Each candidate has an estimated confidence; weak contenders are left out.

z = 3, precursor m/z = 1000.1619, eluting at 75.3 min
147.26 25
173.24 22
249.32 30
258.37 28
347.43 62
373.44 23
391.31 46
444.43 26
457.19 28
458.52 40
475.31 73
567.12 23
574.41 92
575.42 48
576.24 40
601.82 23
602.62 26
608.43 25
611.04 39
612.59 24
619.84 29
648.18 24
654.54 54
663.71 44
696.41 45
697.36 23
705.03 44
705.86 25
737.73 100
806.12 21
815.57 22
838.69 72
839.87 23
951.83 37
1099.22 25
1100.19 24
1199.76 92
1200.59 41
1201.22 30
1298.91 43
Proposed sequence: QELEQHSVDTASTSDAVTFITYVQSLK picked at isotope +1 [high, 85%]
Modifications: none
Chemical formula: C130H205N33O48
Monoisotopic mass: 2996.4615 Da
Cleavages seen: 12 of 26
Protein: Cytoplasmic dynein 1 heavy chain 1 (Dync1h1, Q9JHU4)
Order not fixed by the main ion series: Q1-E2, L3-A11, T13-A16, T18-F19, S25-L26
Fragment ions: 147.26 = y1; 347.43 = y3; 475.31 = y4; 574.41 = y5; 737.73 = y6; 838.69 = y7; 951.83 = y8; 1199.76 = y10; 1298.91 = y11; 258.37 = b2; 619.84 = b11++; 663.71 = b12++; 705.03 = b13-H2O++; 806.12 = b15-H2O++; 839.87 = y7 13C; 1200.59 = y10 13C

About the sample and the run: The biological source of the sample is Mus musculus. Experimental condition: material: retina; genotype: RhoP23H/WT heterozygous; health: retinitis pigmentosa model (autosomal dominant). The peptides result from digestion with trypsin. The instrument was Orbitrap Fusion Lumos, and the fragmentation method was HCD. Fragment m/z values are accurate only to about 0.5.